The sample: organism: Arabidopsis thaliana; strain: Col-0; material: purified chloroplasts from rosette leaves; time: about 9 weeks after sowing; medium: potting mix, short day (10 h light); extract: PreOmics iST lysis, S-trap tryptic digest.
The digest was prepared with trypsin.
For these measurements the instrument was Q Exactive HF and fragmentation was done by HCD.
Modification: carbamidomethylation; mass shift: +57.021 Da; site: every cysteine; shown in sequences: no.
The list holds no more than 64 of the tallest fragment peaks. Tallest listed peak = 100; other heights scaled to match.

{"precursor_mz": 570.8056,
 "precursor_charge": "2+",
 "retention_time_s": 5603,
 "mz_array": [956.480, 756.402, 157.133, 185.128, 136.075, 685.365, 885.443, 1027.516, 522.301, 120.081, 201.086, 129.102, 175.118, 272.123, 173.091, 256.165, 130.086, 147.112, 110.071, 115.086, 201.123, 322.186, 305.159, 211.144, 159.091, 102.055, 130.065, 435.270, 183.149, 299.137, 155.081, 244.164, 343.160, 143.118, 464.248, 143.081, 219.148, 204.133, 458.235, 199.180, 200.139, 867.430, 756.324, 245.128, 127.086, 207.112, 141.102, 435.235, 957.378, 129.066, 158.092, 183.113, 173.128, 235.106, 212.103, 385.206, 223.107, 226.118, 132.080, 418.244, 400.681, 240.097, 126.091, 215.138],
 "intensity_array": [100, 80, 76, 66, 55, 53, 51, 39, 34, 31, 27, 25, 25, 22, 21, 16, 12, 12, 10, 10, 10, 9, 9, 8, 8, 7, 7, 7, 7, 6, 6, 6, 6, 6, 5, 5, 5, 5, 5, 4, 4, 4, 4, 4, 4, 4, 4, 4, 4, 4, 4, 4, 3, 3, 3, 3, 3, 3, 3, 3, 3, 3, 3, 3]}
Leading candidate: LAAEAYSIFR
Posterior probability: 0.99
Precursor mass error: -0.8 ppm; Share of listed intensity explained: 80%; Cleavages seen: 9 of 9; Stretches of unproven order: none
Interpreted peaks: y1 = 175.118; y2 = 322.186; y3 = 435.270; y4 = 522.301; y5 = 685.365; y6 = 756.402; y7 = 885.443; y8 = 956.480; y9 = 1027.516; b2 = 185.128; b3 = 256.165; b4 = 385.206; y1-NH3 = 158.092; y2-NH3 = 305.159; y3-NH3 = 418.244; y7-H2O = 867.430; a2 = 157.133; int(AA-CO) = 115.086; int(AA) = 143.081; int(AE-CO) = 173.091; int(SI-CO) = 173.128; int(SI-H2O) = 183.113; int(AE) = 201.086; int(SI) = 201.123; int(AY-CO) = 207.112; int(AY) = 235.106; int(AAE) = 272.123; int(AAEA) = 343.160; Imm-E = 102.055; Imm-F = 120.081; Imm-Y = 136.075